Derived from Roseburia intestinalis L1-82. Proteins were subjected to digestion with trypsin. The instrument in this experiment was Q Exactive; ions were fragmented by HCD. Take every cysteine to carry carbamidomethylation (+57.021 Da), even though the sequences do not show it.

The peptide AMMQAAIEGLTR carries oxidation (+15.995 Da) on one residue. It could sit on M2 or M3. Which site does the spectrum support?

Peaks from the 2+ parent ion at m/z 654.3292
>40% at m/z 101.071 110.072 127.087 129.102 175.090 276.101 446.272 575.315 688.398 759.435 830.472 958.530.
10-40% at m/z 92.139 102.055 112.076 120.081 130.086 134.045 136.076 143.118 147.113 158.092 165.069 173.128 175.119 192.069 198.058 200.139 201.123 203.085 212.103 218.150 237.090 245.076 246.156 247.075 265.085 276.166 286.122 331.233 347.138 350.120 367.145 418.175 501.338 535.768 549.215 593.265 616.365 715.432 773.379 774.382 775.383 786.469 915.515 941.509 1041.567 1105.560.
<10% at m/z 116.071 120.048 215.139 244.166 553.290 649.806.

The site is M3: AMM(+15.99)QAAIEGLTR. The site that agrees with b2 at 203.085, y10++ at 553.290 and y10 at 1105.560 is M3 and not M2.

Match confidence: 0.99
Peak identities: 101.071 imm. Q; 102.055 imm. E; 158.092 y1-NH3; 175.090 a2; 175.119 y1; 203.085 b2; 276.166 y2; 286.122 b3-CH4SO; 347.138 int M(+15.99)QA; 350.120 b3; 418.175 int M(+15.99)QAA; 446.272 y4; 549.215 b5; 553.290 y10++; 575.315 y5; 688.398 y6; 759.435 y7; 830.472 y8; 941.509 y9-NH3; 958.530 y9; 1041.567 y10-CH4SO; 1105.560 y10